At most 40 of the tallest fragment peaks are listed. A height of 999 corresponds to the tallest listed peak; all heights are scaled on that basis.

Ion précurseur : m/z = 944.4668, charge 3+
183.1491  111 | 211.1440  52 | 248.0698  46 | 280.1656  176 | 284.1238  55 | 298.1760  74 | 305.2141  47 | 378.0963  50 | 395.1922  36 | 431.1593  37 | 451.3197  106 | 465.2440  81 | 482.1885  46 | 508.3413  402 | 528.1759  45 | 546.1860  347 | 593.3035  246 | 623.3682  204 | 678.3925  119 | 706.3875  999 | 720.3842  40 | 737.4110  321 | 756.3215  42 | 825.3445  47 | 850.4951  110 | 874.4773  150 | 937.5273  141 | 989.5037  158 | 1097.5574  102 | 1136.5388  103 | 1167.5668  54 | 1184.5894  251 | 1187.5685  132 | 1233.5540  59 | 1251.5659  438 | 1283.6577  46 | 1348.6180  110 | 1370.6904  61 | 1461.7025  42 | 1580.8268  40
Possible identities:
1. [+304.2071]-C[+57.0215]QLPADM[+15.9949]DPLSVSC[+57.0215]SLNDGK[+304.2071] [high]
Modified residues: a TMTpro tag on the N-terminus, carbamidomethylation on C1, oxidation on M7, carbamidomethylation on C14 and a TMTpro tag on K20
Formula: C105[13C]14H197N27[15N]4O41S3
Calculated monoisotopic mass: 2830.3796 Da
Precursor mass error: -0.4 ppm
Explained intensity: 96%
Cleavages seen: 18 of 19
Protein match: Heat shock protein beta-7-like isoform X1 (LOC103062095, A0A9F5MX99)
Protein positions: 149-168
Taxon: Python bivittatus
Residues the ladder does not order: P4-A5
Ion assignments:
int LP-28	183.1491
int LP	211.1440
int SC[+57.0215]	248.0698
int PLS-18	280.1656
int PAD	284.1238
int PLS	298.1760
whole tag	305.2141
int DM[+15.9949]D	378.0963
int PADM[+15.9949]	431.1593
y1	451.3197
b1	465.2440
y2	508.3413
int PADM[+15.9949]D	546.1860
b2	593.3035
y3	623.3682
a3	678.3925
b3	706.3875
y4-17	720.3842
y4	737.4110
y5	850.4951
b5	874.4773
y6	937.5273
b6	989.5037
y7	1097.5574
b7	1136.5388
y8-17	1167.5668
y8	1184.5894
b8-64	1187.5685
b8-18	1233.5540
b8	1251.5659
y9	1283.6577
b9	1348.6180
y10	1370.6904
b10	1461.7025
y12	1580.8268

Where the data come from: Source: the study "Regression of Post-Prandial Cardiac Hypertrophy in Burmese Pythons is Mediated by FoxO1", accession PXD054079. The sample under study is from Python bivittatus. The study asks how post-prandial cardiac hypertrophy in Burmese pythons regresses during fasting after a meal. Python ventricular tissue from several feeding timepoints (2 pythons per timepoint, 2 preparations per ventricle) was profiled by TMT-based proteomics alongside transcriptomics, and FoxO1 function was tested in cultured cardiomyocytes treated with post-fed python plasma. The sample: material: heart ventricle tissue; mixed: pooled feeding timepoints (TMT multiplex). Protease used: trypsin. The data come from Q Exactive HF-X. Note that fragments of known charge are reported as if singly charged.